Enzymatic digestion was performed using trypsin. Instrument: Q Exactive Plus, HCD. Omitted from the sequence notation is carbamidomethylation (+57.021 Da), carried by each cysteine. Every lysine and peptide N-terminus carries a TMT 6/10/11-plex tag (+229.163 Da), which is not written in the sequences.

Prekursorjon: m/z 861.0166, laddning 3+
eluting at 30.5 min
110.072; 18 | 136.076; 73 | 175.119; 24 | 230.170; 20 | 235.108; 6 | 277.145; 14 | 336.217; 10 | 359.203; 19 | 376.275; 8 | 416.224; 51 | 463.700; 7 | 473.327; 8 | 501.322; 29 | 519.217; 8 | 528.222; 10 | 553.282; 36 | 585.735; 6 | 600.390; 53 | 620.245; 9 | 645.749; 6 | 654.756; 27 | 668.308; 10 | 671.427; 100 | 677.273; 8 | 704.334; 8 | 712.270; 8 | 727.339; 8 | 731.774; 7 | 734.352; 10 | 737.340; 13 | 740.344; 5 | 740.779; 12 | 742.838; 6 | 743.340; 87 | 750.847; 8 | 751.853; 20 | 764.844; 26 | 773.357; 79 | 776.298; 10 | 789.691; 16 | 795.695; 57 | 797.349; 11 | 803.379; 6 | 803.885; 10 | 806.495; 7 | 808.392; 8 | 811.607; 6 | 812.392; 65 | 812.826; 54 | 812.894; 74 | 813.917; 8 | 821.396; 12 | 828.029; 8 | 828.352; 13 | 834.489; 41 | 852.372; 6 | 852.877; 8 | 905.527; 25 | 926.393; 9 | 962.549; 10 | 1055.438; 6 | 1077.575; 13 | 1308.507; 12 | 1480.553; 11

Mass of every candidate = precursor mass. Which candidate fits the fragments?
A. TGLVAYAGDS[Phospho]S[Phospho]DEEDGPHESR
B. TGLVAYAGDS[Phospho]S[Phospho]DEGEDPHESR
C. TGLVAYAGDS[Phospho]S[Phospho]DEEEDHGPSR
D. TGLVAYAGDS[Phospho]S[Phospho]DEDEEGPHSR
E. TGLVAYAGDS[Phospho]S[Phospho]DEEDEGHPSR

Answer: C (TGLVAYAGDS[Phospho]S[Phospho]DEEEDHGPSR).

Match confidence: very high, 99%
Annotated peaks:
- y1 +R, 175.119
- y3 +PS, 359.203
- y4 +G, 416.224
- y5 +H, 553.282
- y5++, 277.145
- y6 +D, 668.308
- y7 +E, 797.349
- y8 +E, 926.393
- y8++, 463.700
- y9 +E, 1055.438
- y9++, 528.222
- y10++ +D, 585.735
- b3 +TGL, 501.322
- b4 +V, 600.390
- b5 +A, 671.427
- b6 +Y, 834.489
- b7 +A, 905.527
- b8 +G, 962.549
- b9 +D, 1077.575
- y9-H2O++, 519.217
- y11-H3PO4++, 620.245
- a3, 473.327
- a6, 806.495
- p-H3PO4+++, 828.352
- AY internal, 235.108
- immonium H, 110.072
- immonium Y, 136.076
- tag ion, 230.170